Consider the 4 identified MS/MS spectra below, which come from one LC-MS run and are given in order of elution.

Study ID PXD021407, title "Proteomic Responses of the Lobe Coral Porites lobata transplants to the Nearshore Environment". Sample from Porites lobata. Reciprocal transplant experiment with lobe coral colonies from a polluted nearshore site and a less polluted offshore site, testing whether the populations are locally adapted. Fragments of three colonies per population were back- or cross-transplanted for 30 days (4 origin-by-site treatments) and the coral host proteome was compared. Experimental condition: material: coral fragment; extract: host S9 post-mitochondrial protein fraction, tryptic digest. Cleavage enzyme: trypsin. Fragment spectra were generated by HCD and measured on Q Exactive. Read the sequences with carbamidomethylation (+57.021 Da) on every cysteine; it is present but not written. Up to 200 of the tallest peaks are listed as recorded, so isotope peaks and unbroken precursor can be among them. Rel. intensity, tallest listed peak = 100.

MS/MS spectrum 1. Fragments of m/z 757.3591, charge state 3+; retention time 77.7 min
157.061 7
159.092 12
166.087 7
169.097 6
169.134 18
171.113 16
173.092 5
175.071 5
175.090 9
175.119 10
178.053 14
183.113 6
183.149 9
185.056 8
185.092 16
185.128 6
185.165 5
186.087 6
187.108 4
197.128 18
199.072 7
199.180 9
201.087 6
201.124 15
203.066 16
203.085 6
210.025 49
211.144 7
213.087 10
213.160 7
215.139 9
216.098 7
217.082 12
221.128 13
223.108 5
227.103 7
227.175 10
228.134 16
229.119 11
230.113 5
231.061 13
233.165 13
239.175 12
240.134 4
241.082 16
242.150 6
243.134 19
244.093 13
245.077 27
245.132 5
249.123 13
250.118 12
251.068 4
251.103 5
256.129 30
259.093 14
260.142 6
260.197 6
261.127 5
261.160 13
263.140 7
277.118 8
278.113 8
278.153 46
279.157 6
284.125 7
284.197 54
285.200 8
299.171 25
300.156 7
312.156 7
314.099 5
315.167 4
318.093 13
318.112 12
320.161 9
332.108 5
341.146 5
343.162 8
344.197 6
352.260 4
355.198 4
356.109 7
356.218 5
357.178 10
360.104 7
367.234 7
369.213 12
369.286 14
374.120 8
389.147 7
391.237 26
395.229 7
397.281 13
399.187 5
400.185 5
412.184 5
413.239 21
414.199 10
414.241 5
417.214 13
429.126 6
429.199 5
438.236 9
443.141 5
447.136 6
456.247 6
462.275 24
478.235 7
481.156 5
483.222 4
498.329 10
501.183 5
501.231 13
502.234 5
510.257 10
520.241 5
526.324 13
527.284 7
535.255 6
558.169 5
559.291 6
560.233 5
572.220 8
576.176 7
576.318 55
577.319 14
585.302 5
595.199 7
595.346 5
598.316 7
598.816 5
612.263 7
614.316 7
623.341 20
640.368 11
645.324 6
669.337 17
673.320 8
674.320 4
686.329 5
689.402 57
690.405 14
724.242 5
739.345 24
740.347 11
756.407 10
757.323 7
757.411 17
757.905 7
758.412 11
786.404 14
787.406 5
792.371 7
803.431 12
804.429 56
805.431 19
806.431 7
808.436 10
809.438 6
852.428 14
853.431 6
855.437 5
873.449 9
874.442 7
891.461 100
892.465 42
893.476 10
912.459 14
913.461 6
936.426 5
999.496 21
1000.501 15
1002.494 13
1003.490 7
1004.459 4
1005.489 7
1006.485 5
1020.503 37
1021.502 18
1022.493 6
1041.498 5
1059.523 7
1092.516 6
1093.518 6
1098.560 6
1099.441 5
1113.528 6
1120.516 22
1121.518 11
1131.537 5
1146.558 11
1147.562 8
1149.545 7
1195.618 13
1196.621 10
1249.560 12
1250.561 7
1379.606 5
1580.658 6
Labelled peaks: 278.153: y2+ | 391.237: y3+ | 462.275: y4+ | 576.318: y5+ | 689.402: y6+ | 804.429: y7+ | 891.461: y8+ | 1020.503: y9+ | 1149.545: y10+ | 1379.606: y12+ | 171.113: b2+ | 284.197: b3+ | 397.281: b4+ | 526.324: b5+ | 640.368: b6+ | 803.431: b7+ | 1005.489: b9+ | 1120.516: b10+ | 1249.560: b11+ | 1580.658: b14+ | 260.142: y2-H2O+ | 261.127: y2-NH3+ | 559.291: y5-NH3+ | 1002.494: y9-H2O+ | 1131.537: y10-H2O+ | 623.341: b6-NH3+ | 786.404: b7-NH3+ | 369.286: a4+ | 498.329: a5+ | 1092.516: a10+ | 299.171: int INA | 314.099: int ESD-H2O | 318.093: int SDD | 332.108: int ESD | 343.162: int DIN | 356.109: int DEE-H2O | 356.218: int LLE | 357.178: int LEN | 360.104: int DDE | 374.120: int DEE | 413.239: int GLLE | 414.199: int DINA | 447.136: int SDDE | 481.156: int YSDD | 520.241: int LENY | 279.157: y2+ M+1 | 285.200: b3+ M+1 | 414.241: int GLLE M+1 | 577.319: y5+ M+1 | 690.405: y6+ M+1 | 787.406: b7-NH3+ M+1 | 805.431: y7+ M+1 | 806.431: y7+ M+2 | 892.465: y8+ M+1 | 893.476: y8+ M+2 | 1003.490: y9-H2O+ M+1 | 1006.485: b9+ M+1 | 1021.502: y9+ M+1 | 1093.518: a10+ M+1 | 1121.518: b10+ M+1 | 1250.561: b11+ M+1
Putative peptide: IGLLENYSDDEESDINALMK isolated at M+1 - 0.99
Modifications: none

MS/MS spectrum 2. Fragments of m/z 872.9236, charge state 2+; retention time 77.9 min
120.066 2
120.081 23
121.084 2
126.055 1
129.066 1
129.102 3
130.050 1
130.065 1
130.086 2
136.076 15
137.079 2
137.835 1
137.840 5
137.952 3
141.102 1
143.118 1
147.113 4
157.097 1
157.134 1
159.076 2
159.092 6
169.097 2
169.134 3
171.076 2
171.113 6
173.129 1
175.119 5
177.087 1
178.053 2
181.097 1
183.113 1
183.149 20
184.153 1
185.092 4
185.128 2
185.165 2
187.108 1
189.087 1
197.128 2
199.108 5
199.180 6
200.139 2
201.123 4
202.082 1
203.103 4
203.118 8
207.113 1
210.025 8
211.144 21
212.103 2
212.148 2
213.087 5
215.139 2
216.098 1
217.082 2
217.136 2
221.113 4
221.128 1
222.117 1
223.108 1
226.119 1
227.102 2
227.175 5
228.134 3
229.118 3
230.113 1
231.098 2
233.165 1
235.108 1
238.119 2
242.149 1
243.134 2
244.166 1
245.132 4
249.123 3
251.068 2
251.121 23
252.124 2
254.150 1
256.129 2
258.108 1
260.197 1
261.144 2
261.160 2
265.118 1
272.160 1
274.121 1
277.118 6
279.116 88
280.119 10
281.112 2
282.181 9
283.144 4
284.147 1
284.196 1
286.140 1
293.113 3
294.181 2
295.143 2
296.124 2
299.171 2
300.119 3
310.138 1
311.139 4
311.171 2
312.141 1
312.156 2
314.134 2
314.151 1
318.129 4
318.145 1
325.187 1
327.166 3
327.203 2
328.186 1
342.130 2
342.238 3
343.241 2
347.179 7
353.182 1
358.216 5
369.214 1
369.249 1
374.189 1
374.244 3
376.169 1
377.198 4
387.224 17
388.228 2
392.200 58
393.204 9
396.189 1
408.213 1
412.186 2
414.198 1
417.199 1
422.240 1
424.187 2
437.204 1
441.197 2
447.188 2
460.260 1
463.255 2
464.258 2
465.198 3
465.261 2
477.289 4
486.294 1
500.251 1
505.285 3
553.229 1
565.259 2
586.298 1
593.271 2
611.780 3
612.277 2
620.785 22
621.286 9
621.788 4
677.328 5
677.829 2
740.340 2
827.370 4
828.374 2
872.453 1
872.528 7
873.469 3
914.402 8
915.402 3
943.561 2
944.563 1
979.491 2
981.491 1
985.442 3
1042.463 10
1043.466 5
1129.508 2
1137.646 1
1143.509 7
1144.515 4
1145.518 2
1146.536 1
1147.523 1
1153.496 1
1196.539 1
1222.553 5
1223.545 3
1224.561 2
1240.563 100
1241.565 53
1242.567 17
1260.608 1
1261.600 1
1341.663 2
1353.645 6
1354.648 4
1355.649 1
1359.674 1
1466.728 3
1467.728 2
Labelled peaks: 175.119: y1+ | 377.198: y3+ | 593.271: y5+ | 740.340: y6+ | 827.370: y7+ | 914.402: y8+ | 985.442: y9+ | 1042.463: y10+ | 1143.509: y11+ | 1240.563: y12+ | 620.785: y12++ | 1353.645: y13+ | 677.328: y13++ | 1466.728: y14+ | 279.116: b2+ | 392.200: b3+ | 505.285: b4+ | 1222.553: y12-H2O+ | 611.780: y12-H2O++ | 374.189: b3-H2O+ | 251.121: a2+ | 477.289: a4+ | 129.066: int GA | 159.076: int TG | 171.113: int PT-CO | 181.097: int PT-H2O | 183.149: int LP-CO | 189.087: int SE-CO | 199.108: int PT | 199.180: int LL-CO | 207.113: int SF-CO | 211.144: int LP | 212.103: int TGA-H2O | 216.098: int GAS | 217.082: int SE | 217.136: int ML-CO | 227.175: int LL | 230.113: int TGA | 235.108: int SF | 238.119: int PTG-H2O | 245.132: int ML | 256.129: int PTG | 327.166: int PTGA | 358.216: int MLL | 369.214: int LPTG | 414.198: int PTGAS | 120.081: imm(F) | 121.084: imm(F) M+1 | 184.153: int LP-CO M+1 | 212.148: int LP M+1 | 252.124: a2+ M+1 | 280.119: b2+ M+1 | 393.204: b3+ M+1 | 612.277: y12-H2O++ M+1 | 621.286: y12++ M+1 | 621.788: y12++ M+2 | 677.829: y13++ M+1 | 828.374: y7+ M+1 | 915.402: y8+ M+1 | 1043.466: y10+ M+1 | 1144.515: y11+ M+1 | 1145.518: y11+ M+2 | 1241.565: y12+ M+1 | 1242.567: y12+ M+2 | 1354.648: y13+ M+1 | 1355.649: y13+ M+2 | 1467.728: y14+ M+1
Putative peptide: FMLLPTGASSFSEAMR - 0.99
Modifications: none
Mass error: +0.1 ppm
Specificity: one end was not made by the enzyme

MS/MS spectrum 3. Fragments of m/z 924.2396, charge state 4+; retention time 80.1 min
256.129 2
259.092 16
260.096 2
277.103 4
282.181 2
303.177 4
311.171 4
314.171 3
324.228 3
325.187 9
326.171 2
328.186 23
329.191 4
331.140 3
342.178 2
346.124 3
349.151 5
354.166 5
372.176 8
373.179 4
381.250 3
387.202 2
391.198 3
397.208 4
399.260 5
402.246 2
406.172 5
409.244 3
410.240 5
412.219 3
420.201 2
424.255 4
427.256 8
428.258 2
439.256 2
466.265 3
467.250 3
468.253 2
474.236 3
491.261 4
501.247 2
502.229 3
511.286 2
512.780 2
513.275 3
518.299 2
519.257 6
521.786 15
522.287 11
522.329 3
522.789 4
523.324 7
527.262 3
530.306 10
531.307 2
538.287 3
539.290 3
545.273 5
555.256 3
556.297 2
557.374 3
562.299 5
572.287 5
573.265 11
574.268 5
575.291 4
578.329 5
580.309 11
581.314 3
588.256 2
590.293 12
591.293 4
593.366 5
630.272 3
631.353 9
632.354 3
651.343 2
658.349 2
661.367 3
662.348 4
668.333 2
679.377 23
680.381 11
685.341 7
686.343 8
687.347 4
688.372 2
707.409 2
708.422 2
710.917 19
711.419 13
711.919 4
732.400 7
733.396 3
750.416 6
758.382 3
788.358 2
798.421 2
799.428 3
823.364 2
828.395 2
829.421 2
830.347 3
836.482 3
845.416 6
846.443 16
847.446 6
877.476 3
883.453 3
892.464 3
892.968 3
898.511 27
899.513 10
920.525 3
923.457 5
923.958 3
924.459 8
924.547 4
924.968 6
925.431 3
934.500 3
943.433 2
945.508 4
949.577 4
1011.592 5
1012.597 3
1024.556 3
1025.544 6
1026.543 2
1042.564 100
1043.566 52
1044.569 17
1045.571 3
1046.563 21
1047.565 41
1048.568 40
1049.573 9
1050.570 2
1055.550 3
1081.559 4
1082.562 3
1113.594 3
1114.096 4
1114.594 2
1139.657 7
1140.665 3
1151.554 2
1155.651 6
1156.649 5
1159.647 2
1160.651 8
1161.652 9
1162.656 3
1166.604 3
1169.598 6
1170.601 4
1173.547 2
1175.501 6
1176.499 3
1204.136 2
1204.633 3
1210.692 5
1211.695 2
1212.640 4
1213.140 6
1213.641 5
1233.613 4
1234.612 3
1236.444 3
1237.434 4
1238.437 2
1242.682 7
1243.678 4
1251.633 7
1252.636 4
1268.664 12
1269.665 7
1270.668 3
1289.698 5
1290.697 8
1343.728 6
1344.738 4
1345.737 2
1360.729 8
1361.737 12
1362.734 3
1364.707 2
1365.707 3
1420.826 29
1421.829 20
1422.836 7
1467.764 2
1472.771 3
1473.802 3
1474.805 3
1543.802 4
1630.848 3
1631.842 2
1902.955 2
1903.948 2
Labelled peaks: 303.177: y2+ | 402.246: y3+ | 530.306: y5+ | 631.353: y6+ | 732.400: y7+ | 846.443: y8+ | 945.508: y9+ | 1042.564: y10+ | 521.786: y10++ | 1155.651: y11+ | 578.329: y11++ | 1242.682: y12+ | 1343.728: y13+ | 1472.771: y14+ | 1543.802: y15+ | 1630.848: y16+ | 1902.955: y19+ | 1113.594: y22++ | 1212.640: y24++ | 349.151: b3+ | 406.172: b4+ | 519.257: b5+ | 590.293: b6+ | 758.382: b8+ | 845.416: b9+ | 1055.550: b11+ | 1169.598: b12+ | 1268.664: b13+ | 1365.707: b14+ | 513.275: y5-NH3+ | 829.421: y8-NH3+ | 1024.556: y10-H2O+ | 1025.544: y10-NH3+ | 512.780: y10-H2O++ | 1204.136: y24-NH3++ | 331.140: b3-H2O+ | 501.247: b5-H2O+ | 502.229: b5-NH3+ | 572.287: b6-H2O+ | 573.265: b6-NH3+ | 828.395: b9-NH3+ | 1251.633: b13-NH3+ | 491.261: a5+ | 562.299: a6+ | 256.129: int PAS | 282.181: int LAP | 311.171: int NVP | 324.228: int PLL | 325.187: int PLN | 409.244: int PTPL | 412.219: int SPLN | 424.255: int PLNV | 466.265: int PASPL | 522.329: int PTPLL | 580.309: int PASPLN | 593.366: int PTPLLA | 522.287: y10++ M+1 | 522.789: y10++ M+2 | 531.307: y5+ M+1 | 574.268: b6-NH3+ M+1 | 581.314: int PASPLN M+1 | 591.293: b6+ M+1 | 632.354: y6+ M+1 | 733.396: y7+ M+1 | 847.446: y8+ M+1 | 1026.543: y10-NH3+ M+1 | 1043.566: y10+ M+1 | 1044.569: y10+ M+2 | 1045.571: y10+ M+3 | 1114.096: y22++ M+1 | 1114.594: y22++ M+2 | 1156.649: y11+ M+1 | 1170.601: b12+ M+1 | 1204.633: y24-NH3++ M+1 | 1213.140: y24++ M+1 | 1213.641: y24++ M+2 | 1243.678: y12+ M+1 | 1252.636: b13-NH3+ M+1 | 1269.665: b13+ M+1 | 1270.668: b13+ M+2 | 1344.738: y13+ M+1 | 1345.737: y13+ M+2 | 1631.842: y16+ M+1 | 1903.948: y19+ M+1
Putative peptide: NSFGLAPASPLNVPTPLLANSSAETSLPVNTTGAVQR isolated at M+2 - 0.99
Modifications: none

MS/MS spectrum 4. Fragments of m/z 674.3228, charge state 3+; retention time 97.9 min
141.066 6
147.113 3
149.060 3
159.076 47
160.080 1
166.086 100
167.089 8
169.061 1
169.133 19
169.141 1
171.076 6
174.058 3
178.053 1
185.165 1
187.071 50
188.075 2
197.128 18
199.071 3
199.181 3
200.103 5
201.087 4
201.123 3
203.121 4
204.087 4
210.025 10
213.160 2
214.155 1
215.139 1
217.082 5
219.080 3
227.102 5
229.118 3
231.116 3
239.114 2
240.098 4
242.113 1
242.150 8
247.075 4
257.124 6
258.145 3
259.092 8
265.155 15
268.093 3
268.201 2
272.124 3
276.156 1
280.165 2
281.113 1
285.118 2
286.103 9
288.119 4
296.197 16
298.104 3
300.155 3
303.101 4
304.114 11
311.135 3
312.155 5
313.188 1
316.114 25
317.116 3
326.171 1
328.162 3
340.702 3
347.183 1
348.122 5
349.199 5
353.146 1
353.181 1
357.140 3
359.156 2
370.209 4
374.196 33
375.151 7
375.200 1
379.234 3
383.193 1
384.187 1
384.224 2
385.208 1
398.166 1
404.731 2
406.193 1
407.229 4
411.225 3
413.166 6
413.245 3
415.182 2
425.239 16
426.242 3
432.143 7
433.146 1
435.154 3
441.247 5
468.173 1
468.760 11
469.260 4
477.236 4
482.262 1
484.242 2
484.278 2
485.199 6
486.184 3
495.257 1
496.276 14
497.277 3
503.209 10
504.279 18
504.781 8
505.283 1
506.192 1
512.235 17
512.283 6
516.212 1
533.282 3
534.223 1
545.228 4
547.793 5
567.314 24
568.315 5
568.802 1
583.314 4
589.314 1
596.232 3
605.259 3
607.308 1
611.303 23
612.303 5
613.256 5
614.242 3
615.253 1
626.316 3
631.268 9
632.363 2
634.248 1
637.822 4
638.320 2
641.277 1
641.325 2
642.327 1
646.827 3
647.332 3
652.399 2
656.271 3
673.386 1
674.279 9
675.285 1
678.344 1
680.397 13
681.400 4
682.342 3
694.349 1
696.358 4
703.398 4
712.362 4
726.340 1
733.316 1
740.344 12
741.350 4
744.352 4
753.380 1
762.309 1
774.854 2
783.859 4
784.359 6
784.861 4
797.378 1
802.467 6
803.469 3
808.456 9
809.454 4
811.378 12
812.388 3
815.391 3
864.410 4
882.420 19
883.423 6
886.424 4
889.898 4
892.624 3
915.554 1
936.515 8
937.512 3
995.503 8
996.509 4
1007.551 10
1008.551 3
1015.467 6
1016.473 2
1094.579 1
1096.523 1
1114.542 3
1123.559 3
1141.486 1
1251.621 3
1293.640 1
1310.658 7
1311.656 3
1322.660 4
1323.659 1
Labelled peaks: 166.086: y1+ | 265.155: y2+ | 612.303: y17+++ | 187.071: b2+ | 316.114: b3+ | 413.166: b4+ | 512.235: b5+ | 611.303: b6+ | 740.344: b7+ | 811.378: b8+ | 882.420: b9+ | 995.503: b10+ | 1123.559: b11+ | 1251.621: b12+ | 1322.660: b13+ | 169.061: b2-H2O+ | 298.104: b3-H2O+ | 864.410: b9-H2O+ | 159.076: a2+ | 288.119: a3+ | 484.242: a5+ | 272.124: int EAA | 286.103: int STD-H2O | 296.197: int PVV | 300.155: int VEA | 304.114: int STD | 313.188: int ALQ | 326.171: int EPV | 328.162: int QQA | 348.122: int TDM | 370.209: int LQQ | 375.151: int ASTD | 384.224: int AALQ | 385.208: int EAAL | 425.239: int EPVV | 435.154: int STDM | 441.247: int ALQQ | 496.276: int PVVEA | 567.314: int PVVEAA | 160.080: a2+ M+1 | 167.089: y1+ M+1 | 188.075: b2+ M+1 | 317.116: b3+ M+1 | 426.242: int EPVV M+1 | 497.277: int PVVEA M+1 | 568.315: int PVVEAA M+1 | 741.350: b7+ M+1 | 812.388: b8+ M+1 | 883.423: b9+ M+1 | 996.509: b10+ M+1 | 1323.659: b13+ M+1
Putative peptide: DAEPVVEAALQQASTDMVF - 0.99
Modifications: none
Mass error: +0.3 ppm
Specificity: one end was not made by the enzyme